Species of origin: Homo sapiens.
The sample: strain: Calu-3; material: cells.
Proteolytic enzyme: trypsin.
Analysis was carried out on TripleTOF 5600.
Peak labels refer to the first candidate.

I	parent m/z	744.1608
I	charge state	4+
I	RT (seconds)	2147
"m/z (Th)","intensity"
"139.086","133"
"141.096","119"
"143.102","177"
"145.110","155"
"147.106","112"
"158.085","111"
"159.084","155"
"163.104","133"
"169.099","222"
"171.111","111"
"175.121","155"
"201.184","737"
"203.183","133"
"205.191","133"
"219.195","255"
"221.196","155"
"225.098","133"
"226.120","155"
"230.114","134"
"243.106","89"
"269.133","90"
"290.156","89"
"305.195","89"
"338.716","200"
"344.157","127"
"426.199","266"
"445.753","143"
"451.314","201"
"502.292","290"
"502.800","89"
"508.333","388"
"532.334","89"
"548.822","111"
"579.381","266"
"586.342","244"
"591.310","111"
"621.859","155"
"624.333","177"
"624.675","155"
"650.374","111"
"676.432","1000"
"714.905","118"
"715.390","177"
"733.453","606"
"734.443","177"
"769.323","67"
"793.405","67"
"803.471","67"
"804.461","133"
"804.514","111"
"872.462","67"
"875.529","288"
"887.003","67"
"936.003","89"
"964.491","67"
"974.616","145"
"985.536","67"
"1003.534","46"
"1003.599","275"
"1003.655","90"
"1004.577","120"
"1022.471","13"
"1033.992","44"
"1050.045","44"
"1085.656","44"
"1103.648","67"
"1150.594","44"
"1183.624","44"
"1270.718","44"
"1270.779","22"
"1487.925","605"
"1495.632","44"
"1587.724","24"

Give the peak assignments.
451.314 is y(1) +K(+304.21); 508.333 is y(2) +G; 579.381 is y(3) +A; 676.432 is y(4) +P; 338.716 is y(4)^2; 733.453 is y(5) +G; 875.529 is y(7) +AA; 1103.648 is y(9) +EV; 803.471 is b(4); 445.753 is b(5)^2 +S; 1003.599 is b(6) +I; 502.292 is b(6)^2; 586.342 is b(8)^2 +PA; 621.859 is b(9)^2 +A; 650.374 is b(10)^2 +G; 714.905 is b(11)^2 +E; 936.003 is b(15)^2; 1050.045 is b(17)^2 +EV; 226.120 is internal-AGP; 344.157 is internal-TQN; 426.199 is internal-PAAGE

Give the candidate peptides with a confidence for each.
(+304.21)-RVENSIPAAGETQNVEVAAGPAGK(+304.21) (0.98)